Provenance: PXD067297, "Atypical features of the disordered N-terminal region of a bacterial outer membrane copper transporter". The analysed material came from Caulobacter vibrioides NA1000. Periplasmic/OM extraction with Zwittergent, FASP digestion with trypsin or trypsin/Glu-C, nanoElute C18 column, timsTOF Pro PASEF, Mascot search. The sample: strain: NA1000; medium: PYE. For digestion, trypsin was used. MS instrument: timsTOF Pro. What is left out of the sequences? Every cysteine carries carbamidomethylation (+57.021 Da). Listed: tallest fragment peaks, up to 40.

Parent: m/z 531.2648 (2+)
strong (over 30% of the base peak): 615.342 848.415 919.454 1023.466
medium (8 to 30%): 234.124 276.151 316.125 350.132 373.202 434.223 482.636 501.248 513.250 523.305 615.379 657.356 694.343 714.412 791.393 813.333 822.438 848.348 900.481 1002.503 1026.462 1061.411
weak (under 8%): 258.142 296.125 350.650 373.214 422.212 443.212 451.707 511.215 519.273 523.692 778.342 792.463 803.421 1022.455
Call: AAAGGFDVPEK
Probability: 99%
Modifications: none
Cleavages seen: 5 of 10
Protein: Ribonucleoside-diphosphate reductase (CCNA_03607, A0A0H3CC10)
Protein's organism: Caulobacter vibrioides
Peptide ends: one end was not made by the enzyme
What each peak is: 258.142 -> y2-18, 276.151 -> y2, 373.214 -> y3, 791.393 -> y7, 848.415 -> y8, 919.454 -> y9